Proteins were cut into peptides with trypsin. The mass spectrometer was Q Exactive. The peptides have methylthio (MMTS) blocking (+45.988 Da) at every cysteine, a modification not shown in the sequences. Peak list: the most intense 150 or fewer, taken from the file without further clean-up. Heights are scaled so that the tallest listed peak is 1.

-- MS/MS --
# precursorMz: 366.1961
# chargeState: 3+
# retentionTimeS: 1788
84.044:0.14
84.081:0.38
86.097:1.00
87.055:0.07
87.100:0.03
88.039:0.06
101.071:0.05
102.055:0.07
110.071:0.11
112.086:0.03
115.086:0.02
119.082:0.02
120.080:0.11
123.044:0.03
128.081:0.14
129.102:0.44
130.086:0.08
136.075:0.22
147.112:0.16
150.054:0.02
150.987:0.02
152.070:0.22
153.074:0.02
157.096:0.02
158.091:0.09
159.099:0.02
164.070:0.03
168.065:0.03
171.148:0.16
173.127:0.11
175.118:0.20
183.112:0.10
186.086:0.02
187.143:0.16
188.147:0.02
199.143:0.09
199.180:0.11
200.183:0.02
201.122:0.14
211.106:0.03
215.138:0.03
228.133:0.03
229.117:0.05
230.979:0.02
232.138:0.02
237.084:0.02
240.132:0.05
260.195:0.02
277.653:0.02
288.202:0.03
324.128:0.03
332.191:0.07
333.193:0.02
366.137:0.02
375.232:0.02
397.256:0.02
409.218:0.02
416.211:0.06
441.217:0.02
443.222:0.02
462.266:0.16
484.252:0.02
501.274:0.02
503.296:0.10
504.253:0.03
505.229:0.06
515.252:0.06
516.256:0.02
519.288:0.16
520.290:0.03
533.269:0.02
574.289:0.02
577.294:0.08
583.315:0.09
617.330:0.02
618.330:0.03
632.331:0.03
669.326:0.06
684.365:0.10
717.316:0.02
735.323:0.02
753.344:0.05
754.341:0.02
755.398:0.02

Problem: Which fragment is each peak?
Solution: 147.11 y(1) +K | 260.20 y(2) +L | 397.26 y(3) +H | 583.32 y(5) +GE | 684.37 y(6) +T | 755.40 y(7) +A | 228.13 b(2) +LN | 129.10 y(1)-H2O | 130.09 y(1)-NH3 | 211.11 b(2)-NH3 | 324.13 internal GEH | 84.04 imm(E-H2O) | 84.08 imm(K-NH3) | 86.10 imm(L/I) | 87.06 imm(N) | 102.06 imm(E) | 110.07 imm(H) | 87.10 imm(L/I) isotope

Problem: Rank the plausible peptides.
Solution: LNNATGEHLK [0.99]

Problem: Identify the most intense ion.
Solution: Assignment for m/z 86.097: imm(L/I), i.e. the immonium ion of leucine or isoleucine.

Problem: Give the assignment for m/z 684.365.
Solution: mz=684.365; ion=y(6); description=the last 6 residues (TGEHLK), charge 1+